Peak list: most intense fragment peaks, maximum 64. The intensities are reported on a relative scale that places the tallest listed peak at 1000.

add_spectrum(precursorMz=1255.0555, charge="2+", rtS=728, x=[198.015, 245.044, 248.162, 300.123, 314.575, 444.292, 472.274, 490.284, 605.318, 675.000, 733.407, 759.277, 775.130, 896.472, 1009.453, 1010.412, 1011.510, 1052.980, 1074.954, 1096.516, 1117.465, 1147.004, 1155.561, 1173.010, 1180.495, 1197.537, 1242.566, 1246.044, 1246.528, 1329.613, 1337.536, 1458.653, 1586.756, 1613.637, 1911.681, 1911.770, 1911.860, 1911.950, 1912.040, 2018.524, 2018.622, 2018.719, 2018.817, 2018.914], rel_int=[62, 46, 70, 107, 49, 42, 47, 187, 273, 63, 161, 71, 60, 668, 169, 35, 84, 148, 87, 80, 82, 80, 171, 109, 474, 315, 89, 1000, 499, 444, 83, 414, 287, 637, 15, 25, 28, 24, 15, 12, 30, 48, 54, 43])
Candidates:
1) DTTSSSSEQKESSGSDYKDEITK, 99%
Calculated mass: 2508.0987 Da | Intensity explained: 90% | Cleavages seen: 17 of 22 | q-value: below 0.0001 | Measured neutral mass: 2508.096 Da | Order not shown by the fragments: S6-Q9, G14-S15, T22-K23
Interpreted peaks:
- p-H2O 2+, 1246.044
- y7, 896.472
- b16, 1613.637
- p-NH3 2+, 1246.528
- b11, 1180.495
- y12, 1329.613
- y13, 1458.653
- y22 2+, 1197.537
- y14, 1586.756
- y5, 605.318
- y4, 490.284
- y10, 1155.561
- y18 2+, 1009.453
- y6, 733.407
- y19 2+, 1052.980
- b22-H2O 2+, 1173.010
- b3-H2O, 300.123
- y11, 1242.566
- b20 2+, 1074.954
- y8, 1011.510
- b13-NH3, 1337.536
- y21 2+, 1147.004
- y20 2+, 1096.516
- y2, 248.162
- y4-H2O, 472.274
- b19 2+, 1010.412

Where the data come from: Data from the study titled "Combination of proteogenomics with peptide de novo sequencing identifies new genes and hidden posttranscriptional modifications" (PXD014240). The material is from Sordaria macrospora. The sample: strain: R19027 (wild type); genotype: wild type; genome: PRJNA391581; material: mycelium; time: 7 days; medium: BMM liquid medium; method: trypsin digestion, pH 8. Proteolysis: trypsin.